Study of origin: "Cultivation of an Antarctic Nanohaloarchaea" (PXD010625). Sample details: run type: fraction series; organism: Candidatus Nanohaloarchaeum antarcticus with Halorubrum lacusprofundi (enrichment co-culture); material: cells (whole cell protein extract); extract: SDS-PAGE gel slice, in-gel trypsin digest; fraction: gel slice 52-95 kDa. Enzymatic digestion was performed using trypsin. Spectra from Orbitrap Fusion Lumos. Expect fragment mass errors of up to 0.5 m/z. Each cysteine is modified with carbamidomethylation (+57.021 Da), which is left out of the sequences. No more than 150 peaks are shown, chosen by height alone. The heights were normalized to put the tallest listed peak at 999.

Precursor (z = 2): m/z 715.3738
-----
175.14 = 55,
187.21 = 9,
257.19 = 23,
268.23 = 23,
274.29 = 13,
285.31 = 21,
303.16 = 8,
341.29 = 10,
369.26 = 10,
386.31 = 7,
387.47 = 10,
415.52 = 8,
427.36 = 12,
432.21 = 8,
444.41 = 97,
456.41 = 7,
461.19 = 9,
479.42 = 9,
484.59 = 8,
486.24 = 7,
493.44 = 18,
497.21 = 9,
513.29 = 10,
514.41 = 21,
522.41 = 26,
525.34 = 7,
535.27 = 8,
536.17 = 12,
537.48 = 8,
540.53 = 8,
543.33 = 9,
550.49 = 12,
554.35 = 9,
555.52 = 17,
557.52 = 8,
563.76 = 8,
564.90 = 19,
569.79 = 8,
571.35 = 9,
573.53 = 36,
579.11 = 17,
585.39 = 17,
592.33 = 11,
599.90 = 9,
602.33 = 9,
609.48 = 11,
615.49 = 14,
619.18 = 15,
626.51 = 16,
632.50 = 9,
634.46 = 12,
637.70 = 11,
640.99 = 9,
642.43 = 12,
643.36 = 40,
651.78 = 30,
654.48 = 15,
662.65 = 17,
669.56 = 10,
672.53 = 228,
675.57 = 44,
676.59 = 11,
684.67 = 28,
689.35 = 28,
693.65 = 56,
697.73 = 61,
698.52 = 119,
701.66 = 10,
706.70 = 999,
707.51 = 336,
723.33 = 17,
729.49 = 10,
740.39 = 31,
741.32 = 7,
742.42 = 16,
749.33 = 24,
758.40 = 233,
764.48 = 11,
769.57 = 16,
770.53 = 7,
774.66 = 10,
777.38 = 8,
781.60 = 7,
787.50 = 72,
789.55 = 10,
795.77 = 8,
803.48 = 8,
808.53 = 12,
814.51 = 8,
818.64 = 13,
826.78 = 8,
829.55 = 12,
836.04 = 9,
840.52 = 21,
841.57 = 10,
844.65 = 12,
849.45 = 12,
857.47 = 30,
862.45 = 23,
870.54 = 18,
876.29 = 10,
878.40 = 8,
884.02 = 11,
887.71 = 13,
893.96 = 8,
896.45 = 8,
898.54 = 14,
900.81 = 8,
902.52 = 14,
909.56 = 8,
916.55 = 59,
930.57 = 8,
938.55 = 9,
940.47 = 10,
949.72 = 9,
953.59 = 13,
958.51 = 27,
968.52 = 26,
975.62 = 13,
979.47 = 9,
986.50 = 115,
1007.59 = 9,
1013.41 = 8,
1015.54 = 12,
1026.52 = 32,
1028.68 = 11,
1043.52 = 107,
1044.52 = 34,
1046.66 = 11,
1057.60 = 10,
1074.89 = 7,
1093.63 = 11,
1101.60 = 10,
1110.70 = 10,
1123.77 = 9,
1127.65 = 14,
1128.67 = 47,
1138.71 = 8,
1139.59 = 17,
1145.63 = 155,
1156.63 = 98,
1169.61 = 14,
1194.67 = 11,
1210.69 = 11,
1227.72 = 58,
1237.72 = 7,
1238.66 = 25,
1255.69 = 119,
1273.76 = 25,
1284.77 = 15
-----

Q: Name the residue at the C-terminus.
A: Arginine (R).

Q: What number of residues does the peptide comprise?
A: 12 residues long.

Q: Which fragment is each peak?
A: 175.14 [y1 +R], 444.41 [y4 +GIV], 672.53 [y6 +VE], 787.50 [y7 +D], 916.55 [y8 +E], 1145.63 [y10 +TQ], 285.31 [b2 +QR], 514.41 [b4 +TQ], 643.36 [b5 +E], 758.40 [b6 +D], 857.47 [b7 +V], 986.50 [b8 +E], 1043.52 [b9 +G], 1156.63 [b10 +I], 1255.69 [b11 +V], 268.23 [b2-17], 740.39 [b6-18], 840.52 [b7-17], 968.52 [b8-18], 1238.66 [b11-17], 958.51 [a8], 1227.72 [a11], 706.70 [precursor-18(2+)], 741.32 [b6-18 M+1], 841.57 [b7-17 M+1]

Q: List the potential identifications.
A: {"QRTQEDVEGIVR": "almost certain, 99%"}

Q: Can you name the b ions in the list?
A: b2, b4, b5, b6, b7, b8, b9, b10 and b11.

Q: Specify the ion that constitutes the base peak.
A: What appears at m/z 706.70 is precursor-18(2+), namely the whole peptide after loss of water.

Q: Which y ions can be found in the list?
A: y1, y4, y6, y7, y8 and y10.